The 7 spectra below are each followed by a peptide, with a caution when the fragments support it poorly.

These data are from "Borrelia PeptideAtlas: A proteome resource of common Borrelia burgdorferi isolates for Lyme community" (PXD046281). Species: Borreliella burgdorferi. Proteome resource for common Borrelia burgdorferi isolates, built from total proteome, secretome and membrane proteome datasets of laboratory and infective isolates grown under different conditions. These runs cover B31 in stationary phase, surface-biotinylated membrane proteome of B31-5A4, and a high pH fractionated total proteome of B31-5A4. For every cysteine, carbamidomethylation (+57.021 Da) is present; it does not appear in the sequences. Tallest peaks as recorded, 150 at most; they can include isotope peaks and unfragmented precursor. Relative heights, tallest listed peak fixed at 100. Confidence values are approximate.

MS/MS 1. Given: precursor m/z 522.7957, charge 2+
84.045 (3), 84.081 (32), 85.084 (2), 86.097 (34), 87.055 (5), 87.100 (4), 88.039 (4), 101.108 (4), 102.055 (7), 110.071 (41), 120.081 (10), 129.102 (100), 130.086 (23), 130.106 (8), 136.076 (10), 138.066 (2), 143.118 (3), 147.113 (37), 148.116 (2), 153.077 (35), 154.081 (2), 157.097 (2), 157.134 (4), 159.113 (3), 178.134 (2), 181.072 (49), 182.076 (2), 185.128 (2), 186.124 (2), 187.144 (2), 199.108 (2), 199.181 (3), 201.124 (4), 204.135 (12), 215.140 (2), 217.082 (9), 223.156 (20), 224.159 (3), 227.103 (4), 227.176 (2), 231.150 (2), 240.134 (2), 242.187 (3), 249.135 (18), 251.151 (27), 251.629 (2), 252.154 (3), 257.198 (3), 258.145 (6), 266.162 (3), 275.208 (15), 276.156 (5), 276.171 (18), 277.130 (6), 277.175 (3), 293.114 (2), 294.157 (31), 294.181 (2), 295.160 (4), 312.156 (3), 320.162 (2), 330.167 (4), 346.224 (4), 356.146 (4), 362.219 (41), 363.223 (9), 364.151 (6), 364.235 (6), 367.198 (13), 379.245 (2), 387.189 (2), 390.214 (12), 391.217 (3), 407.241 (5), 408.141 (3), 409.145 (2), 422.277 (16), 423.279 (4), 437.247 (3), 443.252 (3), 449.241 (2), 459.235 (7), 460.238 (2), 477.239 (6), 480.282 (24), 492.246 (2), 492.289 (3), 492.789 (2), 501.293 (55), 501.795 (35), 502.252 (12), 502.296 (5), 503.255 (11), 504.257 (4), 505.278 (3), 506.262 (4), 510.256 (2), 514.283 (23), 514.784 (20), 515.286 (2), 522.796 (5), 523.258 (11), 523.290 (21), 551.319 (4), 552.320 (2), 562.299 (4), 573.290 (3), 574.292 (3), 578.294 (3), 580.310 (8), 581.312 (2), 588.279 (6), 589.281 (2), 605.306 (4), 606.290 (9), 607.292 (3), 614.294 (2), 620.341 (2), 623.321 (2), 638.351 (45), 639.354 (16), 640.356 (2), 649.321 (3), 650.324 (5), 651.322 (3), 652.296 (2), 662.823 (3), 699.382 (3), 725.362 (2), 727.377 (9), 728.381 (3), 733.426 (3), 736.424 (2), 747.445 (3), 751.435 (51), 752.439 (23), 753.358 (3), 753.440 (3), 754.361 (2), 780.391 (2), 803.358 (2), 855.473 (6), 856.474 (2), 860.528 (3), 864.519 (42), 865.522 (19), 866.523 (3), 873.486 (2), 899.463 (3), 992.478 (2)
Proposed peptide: [Acetyl]-HLISEFKK at M+1
Conf.: very likely, 90%
Lower-ranked matches: none in contention
Identified fragments:
- 129.102: y1-H2O
- 751.435: y6
- 638.351: y5
- 864.519: y7
- 110.071: Imm-H
- 147.113: y1
- 86.097: Imm-L/I
- 84.081: Imm-K-NH3
- 130.086: y1-NH3
- 752.439: y6 M+1
- 865.522: y7 M+1
- 639.354: y5 M+1
- 422.277: y3
- 275.208: y2
- 120.081: Imm-F
- 130.106: y1-H2O M+1
- 102.055: Imm-E
- 364.151: int SEF
- 477.239: int ISEF
- 330.167: int ISE
- 551.319: y4
- 423.279: y3 M+1
- 101.108: Imm-K
- 87.100: Imm-L/I M+1
- 866.523: y7 M+2
- 257.198: y2-H2O
- 84.045: Imm-E-H2O
- 312.156: int ISE-H2O
- 443.252: int LISE
- 733.426: y6-H2O
- 753.440: y6 M+2
- 552.320: y4 M+1
- 148.116: y1 M+1
- 640.356: y5 M+2
- 492.246: int SEFK
- 85.084: Imm-K-NH3 M+1
- 449.241: b7^2+
- 620.341: y5-H2O

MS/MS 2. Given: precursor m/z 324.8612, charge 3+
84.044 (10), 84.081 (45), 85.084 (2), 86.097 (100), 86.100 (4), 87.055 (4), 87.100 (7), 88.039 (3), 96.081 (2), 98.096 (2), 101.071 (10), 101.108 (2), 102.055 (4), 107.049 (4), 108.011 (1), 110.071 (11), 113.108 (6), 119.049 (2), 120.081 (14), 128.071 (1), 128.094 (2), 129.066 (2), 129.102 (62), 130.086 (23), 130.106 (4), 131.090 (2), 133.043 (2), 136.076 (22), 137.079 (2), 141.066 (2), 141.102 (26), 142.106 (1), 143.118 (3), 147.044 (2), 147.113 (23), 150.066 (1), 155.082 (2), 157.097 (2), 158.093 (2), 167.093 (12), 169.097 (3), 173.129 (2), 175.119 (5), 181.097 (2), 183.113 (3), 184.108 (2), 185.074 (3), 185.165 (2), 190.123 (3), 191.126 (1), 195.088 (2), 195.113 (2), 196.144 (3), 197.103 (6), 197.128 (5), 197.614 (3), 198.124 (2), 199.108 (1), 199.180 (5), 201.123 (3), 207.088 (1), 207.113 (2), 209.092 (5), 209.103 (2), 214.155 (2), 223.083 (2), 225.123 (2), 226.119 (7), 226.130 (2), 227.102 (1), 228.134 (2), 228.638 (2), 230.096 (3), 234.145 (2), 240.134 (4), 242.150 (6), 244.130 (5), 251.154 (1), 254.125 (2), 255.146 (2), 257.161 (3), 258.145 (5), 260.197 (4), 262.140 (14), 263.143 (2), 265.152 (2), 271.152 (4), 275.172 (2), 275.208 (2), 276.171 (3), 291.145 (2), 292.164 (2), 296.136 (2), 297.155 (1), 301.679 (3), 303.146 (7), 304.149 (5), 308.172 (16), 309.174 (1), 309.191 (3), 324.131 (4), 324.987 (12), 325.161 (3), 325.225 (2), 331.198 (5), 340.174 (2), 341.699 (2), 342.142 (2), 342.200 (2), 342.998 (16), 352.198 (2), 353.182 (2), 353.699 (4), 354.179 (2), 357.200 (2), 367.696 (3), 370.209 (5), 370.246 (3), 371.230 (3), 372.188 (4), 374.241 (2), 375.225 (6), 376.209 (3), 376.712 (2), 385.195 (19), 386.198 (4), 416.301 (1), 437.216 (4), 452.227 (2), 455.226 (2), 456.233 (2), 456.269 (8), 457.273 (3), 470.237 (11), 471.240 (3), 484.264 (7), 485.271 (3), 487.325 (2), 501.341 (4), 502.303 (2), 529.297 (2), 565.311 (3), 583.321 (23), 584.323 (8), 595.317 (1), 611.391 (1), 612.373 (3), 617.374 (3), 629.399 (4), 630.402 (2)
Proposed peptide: KELN[Deamidated]LNLK
Conf.: likely, 75%
Lower-ranked matches: KELNLN[Deamidated]LK, long shot, 25%
The doubt is over which residue is modified.
Identified fragments (best match):
- 86.097: Imm-L/I
- 129.102: y1-H2O
- 84.081: Imm-K-NH3
- 147.113: y1
- 130.086: y1-NH3
- 84.044: Imm-E-H2O
- 87.100: Imm-L/I M+1
- 258.145: b2
- 102.055: Imm-E
- 240.134: b2-H2O
- 130.106: y1-H2O M+1
- 87.055: Imm-N
- 260.197: y2
- 301.679: y5^2+
- 371.230: b3
- 471.240: int ELN[Deamidated]L
- 85.084: Imm-K-NH3 M+1
- 487.325: y4
- 342.200: int LN[Deamidated]L
- 374.241: y3
- 101.108: a1
- 131.090: y1-NH3 M+1

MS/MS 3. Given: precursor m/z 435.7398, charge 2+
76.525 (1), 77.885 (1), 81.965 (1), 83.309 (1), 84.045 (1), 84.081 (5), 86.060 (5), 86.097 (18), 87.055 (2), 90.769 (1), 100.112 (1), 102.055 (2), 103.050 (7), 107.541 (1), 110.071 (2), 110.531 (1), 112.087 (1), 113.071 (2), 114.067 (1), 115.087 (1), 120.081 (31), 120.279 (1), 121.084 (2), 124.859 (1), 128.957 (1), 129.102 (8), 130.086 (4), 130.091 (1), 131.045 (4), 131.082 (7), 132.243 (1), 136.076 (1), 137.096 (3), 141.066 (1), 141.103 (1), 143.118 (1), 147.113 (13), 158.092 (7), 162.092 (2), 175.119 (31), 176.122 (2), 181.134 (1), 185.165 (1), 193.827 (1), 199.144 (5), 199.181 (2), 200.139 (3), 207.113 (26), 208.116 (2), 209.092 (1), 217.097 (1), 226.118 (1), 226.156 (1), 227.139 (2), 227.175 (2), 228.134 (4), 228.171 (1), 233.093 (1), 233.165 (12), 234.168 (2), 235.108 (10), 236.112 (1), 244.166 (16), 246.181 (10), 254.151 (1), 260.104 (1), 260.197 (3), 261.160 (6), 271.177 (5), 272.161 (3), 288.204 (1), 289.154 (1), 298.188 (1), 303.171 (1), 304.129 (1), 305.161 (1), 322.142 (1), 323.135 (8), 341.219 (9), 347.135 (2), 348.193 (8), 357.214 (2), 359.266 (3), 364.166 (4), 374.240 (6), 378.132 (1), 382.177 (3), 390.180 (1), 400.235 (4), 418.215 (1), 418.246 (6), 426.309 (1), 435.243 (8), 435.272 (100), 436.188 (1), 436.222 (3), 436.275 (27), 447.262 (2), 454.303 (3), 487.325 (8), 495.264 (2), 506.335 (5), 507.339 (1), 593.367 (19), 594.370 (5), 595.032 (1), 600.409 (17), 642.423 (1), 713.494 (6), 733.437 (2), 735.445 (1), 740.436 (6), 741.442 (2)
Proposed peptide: [Acetyl]-SFSFIVK at M+1
Conf.: very likely, 90%
Lower-ranked matches: none in contention
Identified fragments:
- 120.081: Imm-F
- 593.367: y5
- 86.097: Imm-L/I
- 147.113: y1
- 246.181: y2
- 129.102: y1-H2O
- 348.193: int SFI
- 435.243: prec^2+
- 740.436: y6
- 594.370: y5 M+1
- 84.081: Imm-K-NH3
- 506.335: y4
- 130.086: y1-NH3
- 364.166: int FSF-H2O
- 359.266: y3
- 382.177: int FSF
- 741.442: y6 M+1
- 447.262: int SFIV
- 495.264: int FSFI
- 121.084: Imm-F M+1
- 102.055: a1
- 507.339: y4 M+1
- 228.171: y2-H2O

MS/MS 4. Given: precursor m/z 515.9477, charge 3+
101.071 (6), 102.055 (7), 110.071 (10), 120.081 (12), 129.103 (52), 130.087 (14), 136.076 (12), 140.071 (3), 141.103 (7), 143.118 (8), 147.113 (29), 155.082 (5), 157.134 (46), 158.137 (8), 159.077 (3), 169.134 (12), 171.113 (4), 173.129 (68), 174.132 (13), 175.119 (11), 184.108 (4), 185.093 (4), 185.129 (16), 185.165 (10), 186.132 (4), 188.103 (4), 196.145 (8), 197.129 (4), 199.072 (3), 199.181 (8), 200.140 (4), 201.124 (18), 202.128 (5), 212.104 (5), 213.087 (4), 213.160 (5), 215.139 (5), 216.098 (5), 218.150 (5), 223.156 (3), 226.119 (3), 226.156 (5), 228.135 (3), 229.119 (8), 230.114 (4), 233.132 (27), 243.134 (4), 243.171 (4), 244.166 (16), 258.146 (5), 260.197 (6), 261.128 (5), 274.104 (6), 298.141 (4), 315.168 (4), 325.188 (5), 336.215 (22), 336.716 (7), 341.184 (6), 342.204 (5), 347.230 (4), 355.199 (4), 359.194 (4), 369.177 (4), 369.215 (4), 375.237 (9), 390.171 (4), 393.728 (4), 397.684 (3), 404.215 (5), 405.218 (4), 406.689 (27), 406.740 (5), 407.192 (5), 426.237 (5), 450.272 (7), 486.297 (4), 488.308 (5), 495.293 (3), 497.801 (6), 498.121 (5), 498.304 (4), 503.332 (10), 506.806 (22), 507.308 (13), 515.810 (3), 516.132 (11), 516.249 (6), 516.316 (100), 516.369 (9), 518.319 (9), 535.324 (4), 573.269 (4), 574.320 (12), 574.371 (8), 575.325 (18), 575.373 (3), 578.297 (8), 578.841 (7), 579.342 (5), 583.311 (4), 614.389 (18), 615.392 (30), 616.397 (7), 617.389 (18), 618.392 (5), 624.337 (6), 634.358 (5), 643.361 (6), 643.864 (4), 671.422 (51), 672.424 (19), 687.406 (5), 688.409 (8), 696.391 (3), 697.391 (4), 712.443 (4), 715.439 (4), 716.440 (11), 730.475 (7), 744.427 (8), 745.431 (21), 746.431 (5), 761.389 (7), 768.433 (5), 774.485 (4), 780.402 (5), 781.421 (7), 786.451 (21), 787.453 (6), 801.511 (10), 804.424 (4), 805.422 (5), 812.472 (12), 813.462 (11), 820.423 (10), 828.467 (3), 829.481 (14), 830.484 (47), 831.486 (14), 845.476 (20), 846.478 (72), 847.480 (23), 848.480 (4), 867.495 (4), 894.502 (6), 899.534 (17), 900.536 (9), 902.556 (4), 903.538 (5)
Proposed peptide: M[Oxidation]IESGIIDPAKVTR
Conf.: near certain, 99%
Lower-ranked matches: none in contention
Identified fragments:
- 671.422: y6
- 233.132: a2
- 336.215: y6^2+
- 786.451: y7
- 672.424: y6 M+1
- 899.534: y8
- 175.119: y1
- 503.332: y4
- 900.536: y8 M+1
- 375.237: y3
- 574.371: y5
- 450.272: y8^2+
- 578.841: y11^2+
- 336.716: y6^2+ M+1
- 102.055: Imm-E
- 643.361: y12^2+
- 787.453: y7 M+1
- 274.104: int ESG
- 634.358: y12-H2O^2+
- 258.146: int SGI
- 342.204: int IID
- 768.433: y7-H2O
- 261.128: b2
- 579.342: y11^2+ M+1
- 535.324: y10^2+
- 393.728: y7^2+
- 390.171: b3
- 583.311: b6-CH4SO
- 643.864: y12^2+ M+1
- 197.129: b2-CH4SO
- 696.391: b7-CH4SO
- 575.373: y5 M+1

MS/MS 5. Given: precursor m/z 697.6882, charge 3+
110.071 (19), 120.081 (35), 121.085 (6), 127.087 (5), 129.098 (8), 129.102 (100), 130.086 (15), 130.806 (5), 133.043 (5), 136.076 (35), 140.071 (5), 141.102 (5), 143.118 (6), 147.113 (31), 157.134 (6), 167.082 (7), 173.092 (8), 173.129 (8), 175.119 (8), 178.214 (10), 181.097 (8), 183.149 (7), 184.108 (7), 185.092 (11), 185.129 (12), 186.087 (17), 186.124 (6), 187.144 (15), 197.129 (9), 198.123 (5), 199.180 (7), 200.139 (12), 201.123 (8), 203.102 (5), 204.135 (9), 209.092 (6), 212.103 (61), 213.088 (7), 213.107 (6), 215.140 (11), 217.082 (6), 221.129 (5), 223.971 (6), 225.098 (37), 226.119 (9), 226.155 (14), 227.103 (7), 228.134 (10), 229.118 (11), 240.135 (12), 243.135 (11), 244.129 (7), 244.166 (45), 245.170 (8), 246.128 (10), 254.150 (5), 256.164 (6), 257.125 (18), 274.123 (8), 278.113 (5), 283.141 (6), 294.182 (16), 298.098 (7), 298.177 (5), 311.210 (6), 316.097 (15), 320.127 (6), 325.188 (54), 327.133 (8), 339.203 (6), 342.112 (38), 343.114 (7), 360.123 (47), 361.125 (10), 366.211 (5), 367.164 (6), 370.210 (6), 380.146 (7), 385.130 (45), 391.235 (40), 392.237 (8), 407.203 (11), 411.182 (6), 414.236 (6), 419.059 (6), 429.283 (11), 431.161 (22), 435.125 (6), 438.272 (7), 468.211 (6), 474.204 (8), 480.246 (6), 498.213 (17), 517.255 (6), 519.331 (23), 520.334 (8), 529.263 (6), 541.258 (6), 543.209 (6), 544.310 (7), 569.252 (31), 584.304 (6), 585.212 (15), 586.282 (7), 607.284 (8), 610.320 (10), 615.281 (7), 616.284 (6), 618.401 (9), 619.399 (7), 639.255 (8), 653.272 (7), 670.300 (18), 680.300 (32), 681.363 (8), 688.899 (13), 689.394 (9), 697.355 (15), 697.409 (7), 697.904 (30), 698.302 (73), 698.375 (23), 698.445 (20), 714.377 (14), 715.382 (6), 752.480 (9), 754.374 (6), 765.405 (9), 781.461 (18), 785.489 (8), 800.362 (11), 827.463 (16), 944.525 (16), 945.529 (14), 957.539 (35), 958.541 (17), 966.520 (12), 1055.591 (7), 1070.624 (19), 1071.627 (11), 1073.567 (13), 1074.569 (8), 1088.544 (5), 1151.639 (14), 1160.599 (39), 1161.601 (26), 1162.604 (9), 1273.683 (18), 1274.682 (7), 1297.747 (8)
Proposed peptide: ETM[Oxidation]ALANALSEYYVKPFK
Conf.: near certain, 99%
Lower-ranked matches: none in contention
Identified fragments:
- 129.102: y1-H2O
- 360.123: b3-H2O
- 391.235: y3
- 1160.599: y9
- 120.081: Imm-F
- 136.076: Imm-Y
- 147.113: y1
- 1161.601: y9 M+1
- 519.331: y4
- 431.161: b4-H2O
- 781.461: y6
- 257.125: int ANA
- 1273.683: y10
- 294.182: y2
- 944.525: y7
- 130.086: y1-NH3
- 945.529: y7 M+1
- 1073.567: y8
- 800.362: b8-H2O
- 361.125: b3-H2O M+1
- 765.405: y13^2+
- 1162.604: y9 M+2
- 618.401: y5
- 1074.569: y8 M+1
- 520.334: y4 M+1
- 392.237: y3 M+1
- 1274.682: y10 M+1
- 615.281: b6-H2O
- 619.399: y5 M+1
- 380.146: int SEY
- 213.088: b2-H2O
- 370.210: int ALAN
- 543.209: int SEYY
- 754.374: b8-CH4SO
- 320.127: int TM[Oxidation]A
- 256.164: int ALA
- 121.085: Imm-F M+1
- 203.102: a2

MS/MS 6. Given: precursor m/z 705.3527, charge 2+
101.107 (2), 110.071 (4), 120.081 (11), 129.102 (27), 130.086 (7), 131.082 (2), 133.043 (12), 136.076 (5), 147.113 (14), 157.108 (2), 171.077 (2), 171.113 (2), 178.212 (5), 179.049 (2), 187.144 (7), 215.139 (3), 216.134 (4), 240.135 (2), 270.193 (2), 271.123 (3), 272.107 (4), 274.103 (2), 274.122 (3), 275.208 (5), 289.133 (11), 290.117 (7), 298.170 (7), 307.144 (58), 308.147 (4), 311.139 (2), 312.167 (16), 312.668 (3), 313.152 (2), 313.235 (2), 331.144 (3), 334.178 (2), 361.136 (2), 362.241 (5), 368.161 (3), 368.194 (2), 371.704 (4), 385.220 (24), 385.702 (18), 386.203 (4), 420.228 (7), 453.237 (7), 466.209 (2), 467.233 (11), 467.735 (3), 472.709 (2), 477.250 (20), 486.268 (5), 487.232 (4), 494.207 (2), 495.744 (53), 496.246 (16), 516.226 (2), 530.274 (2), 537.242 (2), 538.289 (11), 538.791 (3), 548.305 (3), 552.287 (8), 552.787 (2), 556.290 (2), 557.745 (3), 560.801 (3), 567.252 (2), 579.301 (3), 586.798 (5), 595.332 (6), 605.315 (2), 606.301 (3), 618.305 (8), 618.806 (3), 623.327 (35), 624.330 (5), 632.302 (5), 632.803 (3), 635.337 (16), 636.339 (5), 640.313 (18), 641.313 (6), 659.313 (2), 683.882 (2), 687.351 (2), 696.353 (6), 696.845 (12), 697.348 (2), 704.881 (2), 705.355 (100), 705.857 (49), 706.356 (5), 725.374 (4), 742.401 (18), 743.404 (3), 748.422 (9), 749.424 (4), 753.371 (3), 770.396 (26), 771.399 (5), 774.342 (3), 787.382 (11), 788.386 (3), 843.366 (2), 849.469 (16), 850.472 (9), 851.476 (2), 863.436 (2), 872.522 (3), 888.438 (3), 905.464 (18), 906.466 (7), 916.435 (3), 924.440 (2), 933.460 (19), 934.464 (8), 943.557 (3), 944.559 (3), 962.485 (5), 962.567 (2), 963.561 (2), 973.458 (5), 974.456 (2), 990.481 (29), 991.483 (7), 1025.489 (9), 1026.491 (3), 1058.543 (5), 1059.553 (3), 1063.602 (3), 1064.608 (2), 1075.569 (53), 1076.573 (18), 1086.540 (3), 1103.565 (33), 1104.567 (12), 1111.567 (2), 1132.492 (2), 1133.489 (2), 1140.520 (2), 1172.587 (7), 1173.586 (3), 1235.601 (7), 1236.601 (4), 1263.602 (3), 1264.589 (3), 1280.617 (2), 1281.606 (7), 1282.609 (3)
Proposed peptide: RLDTHFYGLCK
Conf.: near certain, 99%
Lower-ranked matches: none in contention
Identified fragments:
- 705.355: prec^2+
- 307.144: y2
- 495.744: b8^2+
- 1075.569: a9
- 705.857: prec^2+ M+1
- 623.327: b5
- 1103.565: b9
- 990.481: b8
- 129.102: y1-H2O
- 770.396: b6
- 385.220: b3
- 477.250: y4
- 933.460: b7
- 385.702: b6^2+
- 1076.573: a9 M+1
- 742.401: a6
- 905.464: a7
- 640.313: y5
- 496.246: b8^2+ M+1
- 312.167: b5^2+
- 147.113: y1
- 133.043: Imm-C(cam)
- 1104.567: b9 M+1
- 696.845: prec-NH3^2+
- 467.233: b7^2+
- 120.081: Imm-F
- 289.133: y2-H2O
- 787.382: y6
- 1025.489: y8
- 552.287: b9^2+
- 618.305: y10-H2O^2+
- 934.464: b7 M+1
- 290.117: y2-NH3
- 130.086: y1-NH3
- 991.483: b8 M+1
- 420.228: y3
- 1235.601: a10
- 906.466: a7 M+1
- 696.353: prec-H2O^2+
- 641.313: y5 M+1
- 595.332: a5
- 771.399: b6 M+1
- 706.356: prec^2+ M+2
- 136.076: Imm-Y
- 486.268: b4
- 973.458: b8-NH3
- 632.302: b10^2+
- 624.330: b5 M+1
- 962.485: a8
- 308.147: y2 M+1
- 487.232: b8-NH3^2+
- 1236.601: a10 M+1
- 110.071: Imm-H
- 386.203: b6^2+ M+1
- 1263.602: b10
- 753.371: b6-NH3
- 312.668: b5^2+ M+1
- 743.404: a6 M+1
- 331.144: int GLC
- 368.161: int FYG
- 916.435: b7-NH3
- 632.803: b10^2+ M+1
- 274.122: int LC
- 788.386: y6 M+1
- 1086.540: b9-NH3
- 1264.589: b10 M+1
- 467.735: b7^2+ M+1
- 1026.491: y8 M+1
- 618.806: y10-H2O^2+ M+1
- 606.301: b5-NH3
- 697.348: prec-NH3^2+ M+1
- 1140.520: y9
- 334.178: int YGL
- 368.194: b3-NH3
- 101.107: Imm-K
- 270.193: b2
- 552.787: b9^2+ M+1
- 924.440: y7
- 974.456: b8-NH3 M+1
- 494.207: int YGLC
- 605.315: b5-H2O
- 171.113: int GL
- 311.139: int FY

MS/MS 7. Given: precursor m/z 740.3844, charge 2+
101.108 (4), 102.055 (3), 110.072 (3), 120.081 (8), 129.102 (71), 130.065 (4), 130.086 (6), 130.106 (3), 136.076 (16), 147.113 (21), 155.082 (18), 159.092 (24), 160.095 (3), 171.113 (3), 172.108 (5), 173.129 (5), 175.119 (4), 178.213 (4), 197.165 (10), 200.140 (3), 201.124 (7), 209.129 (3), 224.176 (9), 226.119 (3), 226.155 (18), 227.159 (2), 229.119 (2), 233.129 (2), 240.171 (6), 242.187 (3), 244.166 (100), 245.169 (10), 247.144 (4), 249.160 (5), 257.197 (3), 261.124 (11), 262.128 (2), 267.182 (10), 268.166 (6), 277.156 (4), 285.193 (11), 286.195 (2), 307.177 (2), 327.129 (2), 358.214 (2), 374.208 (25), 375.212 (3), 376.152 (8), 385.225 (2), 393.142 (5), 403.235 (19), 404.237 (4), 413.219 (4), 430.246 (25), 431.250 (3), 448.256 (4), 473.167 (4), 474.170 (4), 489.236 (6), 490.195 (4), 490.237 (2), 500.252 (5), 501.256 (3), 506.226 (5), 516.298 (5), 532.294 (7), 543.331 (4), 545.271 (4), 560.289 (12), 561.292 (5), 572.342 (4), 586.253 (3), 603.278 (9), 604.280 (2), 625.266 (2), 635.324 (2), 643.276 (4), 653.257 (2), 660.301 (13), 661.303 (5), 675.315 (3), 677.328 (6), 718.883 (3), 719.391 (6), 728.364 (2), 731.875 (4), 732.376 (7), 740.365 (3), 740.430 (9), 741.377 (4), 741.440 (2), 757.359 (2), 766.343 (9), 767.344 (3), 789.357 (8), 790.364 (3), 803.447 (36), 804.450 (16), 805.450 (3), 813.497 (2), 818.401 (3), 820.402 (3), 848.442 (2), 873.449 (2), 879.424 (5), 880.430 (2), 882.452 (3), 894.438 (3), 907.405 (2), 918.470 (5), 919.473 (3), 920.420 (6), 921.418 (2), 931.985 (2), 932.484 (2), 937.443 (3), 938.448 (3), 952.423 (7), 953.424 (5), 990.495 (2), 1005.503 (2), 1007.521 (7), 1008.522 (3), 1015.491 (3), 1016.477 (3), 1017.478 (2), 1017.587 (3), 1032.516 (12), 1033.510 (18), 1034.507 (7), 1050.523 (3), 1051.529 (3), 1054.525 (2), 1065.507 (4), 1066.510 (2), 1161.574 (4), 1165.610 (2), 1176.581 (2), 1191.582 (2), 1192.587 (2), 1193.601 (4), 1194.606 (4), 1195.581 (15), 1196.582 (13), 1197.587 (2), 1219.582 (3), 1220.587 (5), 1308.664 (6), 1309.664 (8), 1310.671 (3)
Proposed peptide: unknown